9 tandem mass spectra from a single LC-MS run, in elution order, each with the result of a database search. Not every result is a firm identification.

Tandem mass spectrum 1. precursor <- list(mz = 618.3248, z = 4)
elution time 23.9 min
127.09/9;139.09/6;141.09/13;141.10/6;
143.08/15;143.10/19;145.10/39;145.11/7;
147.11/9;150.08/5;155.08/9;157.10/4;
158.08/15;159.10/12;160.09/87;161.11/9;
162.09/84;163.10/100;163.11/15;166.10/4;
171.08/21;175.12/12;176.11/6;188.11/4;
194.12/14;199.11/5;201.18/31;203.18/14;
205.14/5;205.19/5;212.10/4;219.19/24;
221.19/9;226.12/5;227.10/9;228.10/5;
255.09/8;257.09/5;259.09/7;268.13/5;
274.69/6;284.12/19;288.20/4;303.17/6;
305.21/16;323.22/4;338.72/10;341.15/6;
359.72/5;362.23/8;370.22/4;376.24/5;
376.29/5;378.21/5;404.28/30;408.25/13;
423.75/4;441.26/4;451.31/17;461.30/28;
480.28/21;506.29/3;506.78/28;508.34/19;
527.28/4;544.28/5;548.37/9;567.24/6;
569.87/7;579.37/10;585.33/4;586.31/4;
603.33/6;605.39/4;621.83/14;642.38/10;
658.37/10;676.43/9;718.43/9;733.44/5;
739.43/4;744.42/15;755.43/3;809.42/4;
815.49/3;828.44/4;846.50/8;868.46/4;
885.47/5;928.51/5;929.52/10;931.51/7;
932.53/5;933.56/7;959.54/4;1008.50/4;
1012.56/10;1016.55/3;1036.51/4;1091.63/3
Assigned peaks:
451.31 y1
508.34 y2
579.37 y3
676.43 y4
338.72 y4^2
733.44 y5
846.50 y6
423.75 y6^2
959.54 y7
480.28 y7^2
1016.55 y8
621.83 y10^2
305.21 cleaved tag
Shortlist:
#1 [+304.2054]-TGPP[+15.9949]GPSGISGP[+15.9949]P[+15.9949]GP[+15.9949]P[+15.9949]GPAGK[+304.2054] - very low

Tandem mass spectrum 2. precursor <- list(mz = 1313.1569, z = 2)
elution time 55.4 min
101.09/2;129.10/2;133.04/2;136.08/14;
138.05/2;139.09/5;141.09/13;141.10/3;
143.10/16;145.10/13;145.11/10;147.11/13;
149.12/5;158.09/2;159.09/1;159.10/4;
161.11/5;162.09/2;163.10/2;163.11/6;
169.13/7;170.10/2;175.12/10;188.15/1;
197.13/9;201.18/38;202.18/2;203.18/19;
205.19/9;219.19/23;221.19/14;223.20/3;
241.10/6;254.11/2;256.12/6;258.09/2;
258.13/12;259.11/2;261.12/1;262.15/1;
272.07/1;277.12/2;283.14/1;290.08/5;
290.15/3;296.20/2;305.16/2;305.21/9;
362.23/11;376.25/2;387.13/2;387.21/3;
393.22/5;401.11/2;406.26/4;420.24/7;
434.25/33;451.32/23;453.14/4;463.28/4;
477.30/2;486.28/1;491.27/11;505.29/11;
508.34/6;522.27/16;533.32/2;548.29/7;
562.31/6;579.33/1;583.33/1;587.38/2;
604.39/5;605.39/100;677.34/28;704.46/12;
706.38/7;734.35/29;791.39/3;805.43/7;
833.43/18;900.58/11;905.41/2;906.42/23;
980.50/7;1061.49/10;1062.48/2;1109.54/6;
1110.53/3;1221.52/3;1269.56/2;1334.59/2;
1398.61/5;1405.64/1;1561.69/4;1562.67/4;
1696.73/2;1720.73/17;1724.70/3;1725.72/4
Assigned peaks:
451.32 y1
508.34 y2
605.39 y3
704.46 y4
900.58 y6
434.25 b1
505.29 b2
562.31 b3
677.34 b4
734.35 b5
833.43 b6
980.50 b7
1109.54 b8
1269.56 b9
1398.61 b10
1561.69 b11
587.38 y3-H2O
406.26 a1
805.43 a6
296.20 int PVV
453.14 int C[+57.0215]EY
133.04 Imm-C(cam)
136.08 Imm-Y
305.21 cleaved tag
Shortlist:
#1 [+304.2054]-EAGDGVFEC[+57.0215]EYYPVVPGK[+304.2054] via the M+1 peak - very high

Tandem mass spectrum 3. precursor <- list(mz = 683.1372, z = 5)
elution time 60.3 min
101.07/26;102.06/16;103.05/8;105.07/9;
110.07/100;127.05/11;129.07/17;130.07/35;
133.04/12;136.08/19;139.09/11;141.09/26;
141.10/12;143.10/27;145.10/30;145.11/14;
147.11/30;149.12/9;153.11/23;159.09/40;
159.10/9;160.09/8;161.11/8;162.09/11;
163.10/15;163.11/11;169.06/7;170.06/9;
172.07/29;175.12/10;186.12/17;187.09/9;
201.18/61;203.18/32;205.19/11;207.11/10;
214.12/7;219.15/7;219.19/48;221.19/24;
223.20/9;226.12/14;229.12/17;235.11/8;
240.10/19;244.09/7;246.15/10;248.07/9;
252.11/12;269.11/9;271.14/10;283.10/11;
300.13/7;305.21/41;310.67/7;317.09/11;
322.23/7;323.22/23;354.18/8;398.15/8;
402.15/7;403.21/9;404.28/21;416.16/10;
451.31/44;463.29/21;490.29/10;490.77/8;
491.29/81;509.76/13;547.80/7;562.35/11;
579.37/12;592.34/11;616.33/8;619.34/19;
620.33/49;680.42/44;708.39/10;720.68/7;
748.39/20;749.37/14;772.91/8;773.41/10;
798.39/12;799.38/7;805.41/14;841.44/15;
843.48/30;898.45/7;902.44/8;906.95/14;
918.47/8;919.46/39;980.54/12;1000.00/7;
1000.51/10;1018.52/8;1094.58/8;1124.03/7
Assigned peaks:
451.31 y1
579.37 y2
680.42 y3
843.48 y4
980.54 y5
490.77 y5^2
1094.58 y6
547.80 y6^2
616.33 y7^2
708.39 y9^2
772.91 y10^2
841.44 y11^2
906.95 y12^2
1000.00 y14^2
749.37 y16^3
798.39 y17^3
491.29 b1
619.34 b2
748.39 b3
805.41 b4
919.46 b5
1018.52 b6
562.35 y2-NH3
898.45 y12-NH3^2
902.44 b5-NH3
1000.51 b6-H2O
463.29 a1
271.14 int GNV
398.15 int MHE
101.07 Imm-Q
102.06 Imm-E
110.07 Imm-H
133.04 Imm-C(cam)
136.08 Imm-Y
159.09 Imm-W
Shortlist:
#1 [+304.2054]-WQEGNVFSC[+57.0215]SVMHEALHNHYTQK[+304.2054] via the M+1 peak - very high

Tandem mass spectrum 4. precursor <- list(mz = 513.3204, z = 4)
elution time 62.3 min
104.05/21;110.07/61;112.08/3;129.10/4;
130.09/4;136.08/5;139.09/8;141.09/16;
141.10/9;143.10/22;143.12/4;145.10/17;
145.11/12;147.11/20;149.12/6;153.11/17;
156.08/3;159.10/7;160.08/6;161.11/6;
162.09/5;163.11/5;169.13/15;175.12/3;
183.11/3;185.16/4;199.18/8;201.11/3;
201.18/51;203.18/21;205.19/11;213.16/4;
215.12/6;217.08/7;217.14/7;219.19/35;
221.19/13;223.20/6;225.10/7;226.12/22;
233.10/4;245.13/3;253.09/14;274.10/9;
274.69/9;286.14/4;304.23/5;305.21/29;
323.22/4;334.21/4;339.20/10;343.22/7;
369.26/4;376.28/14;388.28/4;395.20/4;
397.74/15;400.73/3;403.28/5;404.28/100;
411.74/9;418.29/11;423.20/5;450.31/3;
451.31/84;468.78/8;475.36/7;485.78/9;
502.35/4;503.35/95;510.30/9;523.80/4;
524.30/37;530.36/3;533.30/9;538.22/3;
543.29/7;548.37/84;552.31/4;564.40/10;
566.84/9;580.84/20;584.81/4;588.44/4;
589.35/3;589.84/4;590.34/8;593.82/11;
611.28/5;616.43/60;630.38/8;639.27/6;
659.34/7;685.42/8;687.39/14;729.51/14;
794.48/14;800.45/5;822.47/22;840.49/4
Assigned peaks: no ion series assigned
Shortlist: unidentified

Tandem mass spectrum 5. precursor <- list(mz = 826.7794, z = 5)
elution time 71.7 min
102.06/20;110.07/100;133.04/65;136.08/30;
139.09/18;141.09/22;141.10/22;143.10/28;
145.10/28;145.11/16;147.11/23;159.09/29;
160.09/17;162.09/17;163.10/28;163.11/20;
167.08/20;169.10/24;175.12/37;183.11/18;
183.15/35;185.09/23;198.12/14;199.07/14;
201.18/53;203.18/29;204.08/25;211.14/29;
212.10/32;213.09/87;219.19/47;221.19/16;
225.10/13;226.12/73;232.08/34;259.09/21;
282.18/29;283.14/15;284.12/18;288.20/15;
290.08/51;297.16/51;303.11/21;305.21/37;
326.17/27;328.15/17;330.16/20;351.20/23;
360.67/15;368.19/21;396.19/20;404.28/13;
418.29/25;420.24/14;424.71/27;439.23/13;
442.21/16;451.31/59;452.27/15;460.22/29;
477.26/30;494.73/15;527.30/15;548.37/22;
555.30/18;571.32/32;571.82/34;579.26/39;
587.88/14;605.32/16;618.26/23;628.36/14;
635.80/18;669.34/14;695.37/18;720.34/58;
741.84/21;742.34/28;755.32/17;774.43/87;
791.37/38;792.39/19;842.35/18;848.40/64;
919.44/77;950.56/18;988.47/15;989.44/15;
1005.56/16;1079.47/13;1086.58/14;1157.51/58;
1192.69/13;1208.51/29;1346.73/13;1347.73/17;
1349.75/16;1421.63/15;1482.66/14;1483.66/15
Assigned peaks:
618.26 y6
755.32 y7
842.35 y8
1157.51 y11
579.26 y11^2
635.80 y12^2
1482.66 y14
741.84 y14^2
477.26 b2
605.32 b3
720.34 b4
791.37 b5
848.40 b6
919.44 b7
1079.47 b8
1208.51 b9
1421.63 b11
282.18 int PLA
284.12 int APD
297.16 int PQA
303.11 int AAC[+57.0215]
326.17 int PDL
368.19 int PQAA
439.23 int PQAAA
102.06 Imm-E
110.07 Imm-H
133.04 Imm-C(cam)
305.21 cleaved tag
742.34 y14^2 M+1
1483.66 y14 M+1
Shortlist:
#1 [+304.2054]-GDQDAGAC[+57.0215]EVNPLAC[+57.0215]LPQAAAC[+57.0215]APDLPAFSHGGFSHN via the M+3 peak - moderate

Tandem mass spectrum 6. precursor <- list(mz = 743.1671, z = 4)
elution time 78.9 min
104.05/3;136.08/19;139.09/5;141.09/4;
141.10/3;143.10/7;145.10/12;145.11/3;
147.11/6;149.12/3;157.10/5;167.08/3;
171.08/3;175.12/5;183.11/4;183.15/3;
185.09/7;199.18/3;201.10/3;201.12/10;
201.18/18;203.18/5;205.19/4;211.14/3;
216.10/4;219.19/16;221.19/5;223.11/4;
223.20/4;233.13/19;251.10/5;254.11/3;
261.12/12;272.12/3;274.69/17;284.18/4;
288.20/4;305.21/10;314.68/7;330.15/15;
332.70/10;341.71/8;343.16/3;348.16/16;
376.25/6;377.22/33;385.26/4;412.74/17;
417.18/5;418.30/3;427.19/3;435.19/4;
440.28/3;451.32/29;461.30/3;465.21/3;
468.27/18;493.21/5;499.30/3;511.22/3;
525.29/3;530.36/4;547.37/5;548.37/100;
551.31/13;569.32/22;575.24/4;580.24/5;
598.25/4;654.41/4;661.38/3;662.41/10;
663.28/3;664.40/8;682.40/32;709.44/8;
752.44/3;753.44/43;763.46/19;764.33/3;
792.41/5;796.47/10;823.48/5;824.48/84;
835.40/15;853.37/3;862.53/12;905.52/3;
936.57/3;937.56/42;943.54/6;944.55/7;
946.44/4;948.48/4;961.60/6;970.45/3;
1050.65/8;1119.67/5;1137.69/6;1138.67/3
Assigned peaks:
451.32 y1
548.37 y2
274.69 y2^2
662.41 y3
763.46 y4
862.53 y5
961.60 y6
661.38 y10^2
468.27 b1
569.32 b2
682.40 b3
753.44 b4
824.48 b5
937.56 b6
1050.65 b7
1137.69 b8
530.36 y2-H2O
551.31 b2-H2O
664.40 b3-H2O
1119.67 b8-H2O
440.28 a1
654.41 a3
157.10 int SP-CO
167.08 int SP-H2O
183.11 int LS-H2O
185.09 int SP
201.12 int LS
216.10 int TN
223.11 int YS-CO
233.13 int PY-CO
251.10 int YS
261.12 int PY
330.15 int SPY-H2O
348.16 int SPY
435.19 int SPYS
511.22 int PYSY
598.25 int PYSYS
136.08 Imm-Y
305.21 cleaved tag
Shortlist:
#1 [+304.2054]-YTIAALLSPYSYSTTAVVTNPK[+304.2054] via the M+1 peak - very high

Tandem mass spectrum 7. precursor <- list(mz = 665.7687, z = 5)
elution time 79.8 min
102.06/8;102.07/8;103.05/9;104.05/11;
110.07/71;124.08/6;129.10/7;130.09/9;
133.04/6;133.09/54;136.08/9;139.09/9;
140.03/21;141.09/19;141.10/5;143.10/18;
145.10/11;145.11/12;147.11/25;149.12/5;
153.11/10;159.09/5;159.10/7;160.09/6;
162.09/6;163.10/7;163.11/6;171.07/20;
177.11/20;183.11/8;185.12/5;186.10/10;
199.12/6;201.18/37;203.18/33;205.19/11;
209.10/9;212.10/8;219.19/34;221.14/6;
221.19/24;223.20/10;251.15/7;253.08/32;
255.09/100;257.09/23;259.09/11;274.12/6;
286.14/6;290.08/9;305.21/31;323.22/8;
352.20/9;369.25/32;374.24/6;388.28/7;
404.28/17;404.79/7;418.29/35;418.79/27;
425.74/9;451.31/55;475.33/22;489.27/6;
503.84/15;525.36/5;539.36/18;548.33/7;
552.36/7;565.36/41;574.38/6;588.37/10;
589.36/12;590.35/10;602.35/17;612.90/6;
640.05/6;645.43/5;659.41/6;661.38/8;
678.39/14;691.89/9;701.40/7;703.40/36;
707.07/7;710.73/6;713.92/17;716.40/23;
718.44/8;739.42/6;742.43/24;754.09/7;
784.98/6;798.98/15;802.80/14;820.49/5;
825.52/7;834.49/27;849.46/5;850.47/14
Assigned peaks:
451.31 y1
565.36 y2
825.52 y4
418.29 b1
589.36 b3
703.40 b4
850.47 b5
548.33 y2-NH3
102.06 Imm-E
104.05 Imm-M
133.04 Imm-C(cam)
305.21 cleaved tag
Shortlist:
#1 [+304.2054]-IGNNFMDGLK[+304.2054]DGIILC[+57.0215]EFINK[+304.2054] via the M+1 peak - high

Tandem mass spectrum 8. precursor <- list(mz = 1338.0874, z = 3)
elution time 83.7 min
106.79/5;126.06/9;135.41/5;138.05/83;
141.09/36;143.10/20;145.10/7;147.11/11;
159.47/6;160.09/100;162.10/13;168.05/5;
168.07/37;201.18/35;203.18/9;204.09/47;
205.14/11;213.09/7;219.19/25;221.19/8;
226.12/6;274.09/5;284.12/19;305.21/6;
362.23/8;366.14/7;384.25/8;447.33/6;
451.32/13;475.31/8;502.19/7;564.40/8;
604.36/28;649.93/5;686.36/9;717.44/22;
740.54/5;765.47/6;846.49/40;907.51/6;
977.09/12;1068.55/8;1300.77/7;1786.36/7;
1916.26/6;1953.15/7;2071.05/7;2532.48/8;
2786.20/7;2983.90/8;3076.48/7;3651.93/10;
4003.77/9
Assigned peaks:
451.32 y1
564.40 y2
1953.15 y12
977.09 y12^2
362.23 b1
475.31 b2
604.36 b3
717.44 b4
846.49 b5
447.33 a2
305.21 cleaved tag
Shortlist:
#1 [+304.2054]-GLELEPGAGLFVAQAGGADPDK[+304.2054]FQGVIAELK[+304.2054] via the M+2 peak - high

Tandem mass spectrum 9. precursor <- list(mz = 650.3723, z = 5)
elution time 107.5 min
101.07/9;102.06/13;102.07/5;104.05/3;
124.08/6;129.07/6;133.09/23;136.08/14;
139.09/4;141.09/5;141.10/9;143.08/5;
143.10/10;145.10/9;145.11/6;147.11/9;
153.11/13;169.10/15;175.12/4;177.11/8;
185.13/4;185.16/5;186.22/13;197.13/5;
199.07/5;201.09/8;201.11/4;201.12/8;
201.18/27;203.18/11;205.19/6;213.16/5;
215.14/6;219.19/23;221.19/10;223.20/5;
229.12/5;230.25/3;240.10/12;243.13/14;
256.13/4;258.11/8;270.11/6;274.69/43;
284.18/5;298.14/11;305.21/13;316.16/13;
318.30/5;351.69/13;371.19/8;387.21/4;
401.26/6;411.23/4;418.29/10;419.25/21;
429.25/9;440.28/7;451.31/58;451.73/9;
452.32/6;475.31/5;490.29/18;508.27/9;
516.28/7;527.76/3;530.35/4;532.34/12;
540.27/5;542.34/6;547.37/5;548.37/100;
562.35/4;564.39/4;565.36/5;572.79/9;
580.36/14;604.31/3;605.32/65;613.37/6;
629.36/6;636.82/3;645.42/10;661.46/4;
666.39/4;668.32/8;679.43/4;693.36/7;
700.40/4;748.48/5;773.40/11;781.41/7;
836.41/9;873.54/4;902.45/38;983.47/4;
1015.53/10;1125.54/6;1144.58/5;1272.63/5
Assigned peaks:
451.31 y1
548.37 y2
274.69 y2^2
661.46 y3
748.48 y4
419.25 b1
490.29 b2
605.32 b3
773.40 b5
902.45 b6
1015.53 b7
1144.58 b8
1272.63 b9
256.13 int SPA
298.14 int PAE
316.16 int PAF
371.19 int LEQ
429.25 int PAFI
540.27 int PAELE
668.32 int PAELEQ
101.07 Imm-Q
102.06 Imm-E
305.21 cleaved tag
Shortlist:
#1 [+304.2054]-NADPAELEQIVLSPAFILAAESLPK[+304.2054] via the M+3 peak - very high

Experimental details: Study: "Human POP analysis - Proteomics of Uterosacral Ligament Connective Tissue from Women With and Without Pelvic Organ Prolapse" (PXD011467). Origin (species): Homo sapiens. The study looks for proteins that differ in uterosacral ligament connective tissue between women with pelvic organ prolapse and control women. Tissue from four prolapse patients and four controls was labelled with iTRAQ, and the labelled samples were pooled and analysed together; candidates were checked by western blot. Enzymatic digestion was performed using trypsin. The instrument was Q Exactive.